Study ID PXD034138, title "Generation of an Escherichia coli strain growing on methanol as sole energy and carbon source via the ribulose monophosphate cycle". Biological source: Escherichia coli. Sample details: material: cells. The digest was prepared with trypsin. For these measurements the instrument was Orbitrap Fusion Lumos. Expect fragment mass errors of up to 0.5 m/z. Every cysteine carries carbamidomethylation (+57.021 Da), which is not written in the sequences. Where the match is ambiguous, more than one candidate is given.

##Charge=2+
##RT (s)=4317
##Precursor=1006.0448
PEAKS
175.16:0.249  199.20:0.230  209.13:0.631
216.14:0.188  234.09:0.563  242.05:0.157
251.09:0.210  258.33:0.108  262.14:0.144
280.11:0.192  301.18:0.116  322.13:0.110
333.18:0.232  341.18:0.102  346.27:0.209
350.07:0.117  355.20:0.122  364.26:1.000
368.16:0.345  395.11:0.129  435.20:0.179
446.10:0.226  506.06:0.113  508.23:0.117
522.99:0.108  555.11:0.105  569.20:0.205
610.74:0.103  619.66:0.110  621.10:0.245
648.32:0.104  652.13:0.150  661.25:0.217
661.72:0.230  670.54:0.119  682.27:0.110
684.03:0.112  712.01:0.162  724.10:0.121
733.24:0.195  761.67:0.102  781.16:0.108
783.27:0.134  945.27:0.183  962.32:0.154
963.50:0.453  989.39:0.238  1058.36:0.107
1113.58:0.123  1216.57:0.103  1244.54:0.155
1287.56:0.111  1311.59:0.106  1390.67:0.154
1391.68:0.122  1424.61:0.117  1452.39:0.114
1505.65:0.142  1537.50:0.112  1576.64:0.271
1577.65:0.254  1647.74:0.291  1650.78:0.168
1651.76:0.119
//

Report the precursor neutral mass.
2010.075 Da, obtained as 2 × (m/z − 1.00728).

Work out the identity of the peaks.
y2 234.09, y3 333.18, y4 446.10, y6 648.32, y13 1390.67, y14 1505.65, y15 1576.64, y16 1647.74, b3 364.26, b4 435.20, b5 506.06, b6 621.10, y2-H2O 216.14, b2-H2O 209.13, b3-H2O 346.27, b10-NH3 989.39, b12-H2O 1216.57, a2 199.20, y13 iso1 1391.68, y15 iso1 1577.65

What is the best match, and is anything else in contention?
ILHAADATGREVETTLVSK
Chance of being right: 99%